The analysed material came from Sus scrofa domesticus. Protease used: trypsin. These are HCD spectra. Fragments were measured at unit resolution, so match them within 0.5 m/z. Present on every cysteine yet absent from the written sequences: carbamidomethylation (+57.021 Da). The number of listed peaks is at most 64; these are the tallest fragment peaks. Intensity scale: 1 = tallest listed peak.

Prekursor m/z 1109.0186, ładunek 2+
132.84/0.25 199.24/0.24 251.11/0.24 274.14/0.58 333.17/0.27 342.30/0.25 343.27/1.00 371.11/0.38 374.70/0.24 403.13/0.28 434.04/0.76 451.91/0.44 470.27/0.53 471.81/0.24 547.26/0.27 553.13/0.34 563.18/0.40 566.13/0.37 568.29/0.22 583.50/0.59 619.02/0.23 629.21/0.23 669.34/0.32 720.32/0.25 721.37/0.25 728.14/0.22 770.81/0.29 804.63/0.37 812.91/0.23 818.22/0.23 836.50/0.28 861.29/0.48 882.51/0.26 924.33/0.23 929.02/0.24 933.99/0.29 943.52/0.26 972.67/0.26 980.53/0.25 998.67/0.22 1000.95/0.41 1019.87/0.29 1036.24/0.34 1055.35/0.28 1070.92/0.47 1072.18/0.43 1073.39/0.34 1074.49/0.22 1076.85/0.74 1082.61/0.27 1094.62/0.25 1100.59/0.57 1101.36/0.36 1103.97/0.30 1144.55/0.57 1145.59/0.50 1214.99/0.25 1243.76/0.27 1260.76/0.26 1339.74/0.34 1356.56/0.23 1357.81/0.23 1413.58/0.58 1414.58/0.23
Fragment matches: y(3) 333.17, y(4) 470.27, y(5) 583.50, y(6) 720.32, y(8) 924.33, y(10) 1144.55, y(12) 1356.56, y(13) 1413.58, y(17)^2 972.67, b(2) 274.14, b(3) 434.04, b(4) 547.26, b(7) 861.29, b(18)^2 1036.24, b(9)-H2O 1055.35, y(10) 13C 1145.59, y(13) 13C 1414.58
ID: LCCLEKGPN(+0.98)GYGFHLHGEK (secure)
Chemical formula: C97H145N27O29S2; Monoisotopic mass: 2216.0143 Da; Precursor mass error: +3.8 ppm; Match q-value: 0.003